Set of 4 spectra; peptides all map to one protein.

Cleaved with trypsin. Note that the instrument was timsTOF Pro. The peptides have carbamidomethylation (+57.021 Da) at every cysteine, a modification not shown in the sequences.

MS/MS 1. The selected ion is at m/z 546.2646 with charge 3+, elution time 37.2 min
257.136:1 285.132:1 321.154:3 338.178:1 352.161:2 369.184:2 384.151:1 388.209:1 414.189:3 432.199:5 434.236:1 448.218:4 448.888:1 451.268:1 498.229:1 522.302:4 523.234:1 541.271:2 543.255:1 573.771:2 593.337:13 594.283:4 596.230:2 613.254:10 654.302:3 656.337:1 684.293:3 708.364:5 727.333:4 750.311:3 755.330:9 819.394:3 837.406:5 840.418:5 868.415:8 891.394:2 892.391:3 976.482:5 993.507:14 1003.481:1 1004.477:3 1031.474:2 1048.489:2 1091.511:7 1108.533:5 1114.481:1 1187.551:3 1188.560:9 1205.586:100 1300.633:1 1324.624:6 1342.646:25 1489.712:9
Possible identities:
  FFHPDREDAALYR: 99%
Identified fragments:
y2 +YR: 338.178
y3 +L: 451.268
y4 +A: 522.302
y5 +A: 593.337
y6 +D: 708.364
y7 +E: 837.406
y8 +R: 993.507
y9 +D: 1108.533
y10 +P: 1205.586
y11 +H: 1342.646
y11+++: 448.218
y12 +F: 1489.712
b3 +FFH: 432.199
y2-NH3: 321.154
y3-NH3: 434.236
y7-H2O: 819.394
y8-NH3: 976.482
y9-NH3: 1091.511
y10-NH3: 1188.560
y11-H2O: 1324.624
b3-H2O: 414.189
internal FH: 285.132
internal PDR: 369.184
internal PDRE: 498.229
internal PDRED: 613.254
internal PDREDA: 684.293

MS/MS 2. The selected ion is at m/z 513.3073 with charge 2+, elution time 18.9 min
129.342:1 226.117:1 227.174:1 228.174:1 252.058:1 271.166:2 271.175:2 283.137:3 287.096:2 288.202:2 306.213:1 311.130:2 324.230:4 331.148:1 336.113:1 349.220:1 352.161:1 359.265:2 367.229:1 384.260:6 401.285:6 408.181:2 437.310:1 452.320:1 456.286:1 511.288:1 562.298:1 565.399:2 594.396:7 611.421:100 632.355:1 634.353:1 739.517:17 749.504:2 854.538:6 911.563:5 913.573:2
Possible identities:
  NGDKPILLR: 99%
Identified fragments:
y2 +LR: 288.202
y3 +L: 401.285
y5 +PI: 611.421
y5++: 306.213
y6 +K: 739.517
y7 +D: 854.538
y8 +G: 911.563
y8++: 456.286
b3 +NGD: 287.096
y2-NH3: 271.175
y3-NH3: 384.260
y5-NH3: 594.396
internal IL: 227.174
internal PILL: 437.310
internal KPIL: 452.320

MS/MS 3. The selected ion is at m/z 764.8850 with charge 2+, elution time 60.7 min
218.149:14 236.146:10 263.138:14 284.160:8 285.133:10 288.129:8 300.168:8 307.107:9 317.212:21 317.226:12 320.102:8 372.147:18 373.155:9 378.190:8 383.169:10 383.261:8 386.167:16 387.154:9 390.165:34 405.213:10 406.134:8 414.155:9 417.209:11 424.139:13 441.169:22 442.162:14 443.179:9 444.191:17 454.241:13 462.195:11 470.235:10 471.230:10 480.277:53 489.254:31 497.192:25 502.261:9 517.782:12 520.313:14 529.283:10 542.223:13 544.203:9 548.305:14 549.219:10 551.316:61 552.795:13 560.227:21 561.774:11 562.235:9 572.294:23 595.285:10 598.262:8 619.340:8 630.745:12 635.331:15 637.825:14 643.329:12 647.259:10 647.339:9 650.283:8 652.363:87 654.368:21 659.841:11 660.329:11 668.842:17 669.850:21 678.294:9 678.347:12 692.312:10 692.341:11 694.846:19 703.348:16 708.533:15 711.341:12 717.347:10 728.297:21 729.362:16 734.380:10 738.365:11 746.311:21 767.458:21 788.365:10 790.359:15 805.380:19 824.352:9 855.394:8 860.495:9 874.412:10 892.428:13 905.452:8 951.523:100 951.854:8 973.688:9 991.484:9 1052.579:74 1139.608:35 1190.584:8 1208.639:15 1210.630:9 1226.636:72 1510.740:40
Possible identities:
  SSQSSTWLTAYVAK: 99%
Identified fragments:
y2 +AK: 218.149
y3 +V: 317.212
y4 +Y: 480.277
y5 +A: 551.316
y6 +T: 652.363
y8 +WL: 951.523
y9 +T: 1052.579
y10 +S: 1139.608
y11 +S: 1226.636
b4: 390.165
y6-NH3: 635.331
y9-H2O++: 517.782
y11-H2O: 1208.639
y12-H2O++: 668.842
b4-H2O: 372.147
b6-H2O: 560.227
b7-H2O: 746.311
internal AYVA: 405.213
internal SSTW: 462.195
internal TWLT: 502.261

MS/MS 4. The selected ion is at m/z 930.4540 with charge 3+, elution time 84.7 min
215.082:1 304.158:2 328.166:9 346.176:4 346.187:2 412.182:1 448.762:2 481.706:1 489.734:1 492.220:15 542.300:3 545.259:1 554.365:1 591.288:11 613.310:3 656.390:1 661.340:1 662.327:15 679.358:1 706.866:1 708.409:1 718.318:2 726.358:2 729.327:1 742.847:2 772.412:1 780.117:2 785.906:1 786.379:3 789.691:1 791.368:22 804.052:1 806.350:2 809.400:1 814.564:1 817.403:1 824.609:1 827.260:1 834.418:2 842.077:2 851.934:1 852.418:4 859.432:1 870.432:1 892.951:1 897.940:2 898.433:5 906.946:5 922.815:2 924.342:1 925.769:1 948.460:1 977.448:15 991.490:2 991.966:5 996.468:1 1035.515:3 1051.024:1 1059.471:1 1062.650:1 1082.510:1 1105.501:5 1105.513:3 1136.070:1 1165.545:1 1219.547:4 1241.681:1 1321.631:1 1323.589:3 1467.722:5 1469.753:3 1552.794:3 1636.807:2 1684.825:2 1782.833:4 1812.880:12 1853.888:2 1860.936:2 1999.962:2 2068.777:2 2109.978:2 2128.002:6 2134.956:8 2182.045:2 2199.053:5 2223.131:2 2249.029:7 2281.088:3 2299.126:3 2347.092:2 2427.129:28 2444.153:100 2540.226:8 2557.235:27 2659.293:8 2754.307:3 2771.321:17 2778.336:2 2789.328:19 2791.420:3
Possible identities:
  MTLPVIATHYLDNTNQWEAVGMER: 99%
Identified fragments:
y2 +ER: 304.158
y4 +GM: 492.220
y5 +V: 591.288
y6 +A: 662.327
y7 +E: 791.368
y8 +W: 977.448
y9 +Q: 1105.513
y10 +N: 1219.547
y18: 2134.956
y20 +VI: 2347.092
y21 +P: 2444.153
y22 +L: 2557.235
b3 +MTL: 346.176
b5 +PV: 542.300
b13: 1469.753
b14++ +T: 785.906
b15 +N: 1684.825
b16 +Q: 1812.880
b16++: 906.946
b18 +WE: 2128.002
b19 +A: 2199.053
y18-NH3++: 1059.471
y20-NH3++: 1165.545
y21-NH3: 2427.129
y22-NH3: 2540.226
b2-H2O: 215.082
b3-H2O: 328.166
b7-H2O: 708.409
b13-H2O++: 726.358
b14-H2O: 1552.794
b15-NH3++: 834.418
b16-H2O++: 897.940
b16-NH3++: 898.433
b18-H2O: 2109.978
b19-NH3: 2182.045
b20-NH3: 2281.088
precursor: 2789.328

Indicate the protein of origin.
Complement C3-like (LOC113097363, A0A6P6PBH0, Carassius auratus).